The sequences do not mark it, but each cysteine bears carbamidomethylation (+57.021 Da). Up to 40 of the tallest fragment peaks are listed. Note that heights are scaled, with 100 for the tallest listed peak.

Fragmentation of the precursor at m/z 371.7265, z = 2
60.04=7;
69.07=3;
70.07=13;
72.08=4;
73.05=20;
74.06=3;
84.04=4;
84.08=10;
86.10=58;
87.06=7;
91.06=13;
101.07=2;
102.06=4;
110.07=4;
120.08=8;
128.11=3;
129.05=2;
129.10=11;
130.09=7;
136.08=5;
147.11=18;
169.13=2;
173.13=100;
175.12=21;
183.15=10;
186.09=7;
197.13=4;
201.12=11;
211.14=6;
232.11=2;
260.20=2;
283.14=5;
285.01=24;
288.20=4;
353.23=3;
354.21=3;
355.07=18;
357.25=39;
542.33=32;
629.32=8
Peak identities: 147.11 -> y1 +K, 260.20 -> y2 +I, 357.25 -> y3 +P, 542.33 -> y5 +GQ, 201.12 -> b2 +SL, 129.10 -> y1-H2O, 130.09 -> y1-NH3, 60.04 -> a1, 173.13 -> a2, 183.15 -> int. PI-CO, 186.09 -> int. GQ, 211.14 -> int. PI, 283.14 -> int. GQP, 70.07 -> imm. P, 84.04 -> imm. Q-NH3, 84.08 -> imm. K-NH3, 86.10 -> imm. L/I, 101.07 -> imm. Q
First choice: SLGQPIK
Conf.: 0.95
Monoisotopic mass: 741.4385 Da
Mass error: -0.1 ppm
Matched intensity: 67%
Bond coverage: 4 of 6
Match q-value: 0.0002
Neutral mass: 741.438 Da
Order taken from the database: S1-L2, G3-Q4

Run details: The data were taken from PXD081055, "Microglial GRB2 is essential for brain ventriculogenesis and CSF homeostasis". The biological source of the sample is Mus musculus. Conditions of this sample: material: whole brain; genotype: microglia-specific Grb2 knockout (Cx3cr1-Cre Grb2 fl/fl); health: hydrocephalus. Cleavage enzyme: trypsin. The fragmentation method was HCD, and the measurements were made on Q Exactive Plus.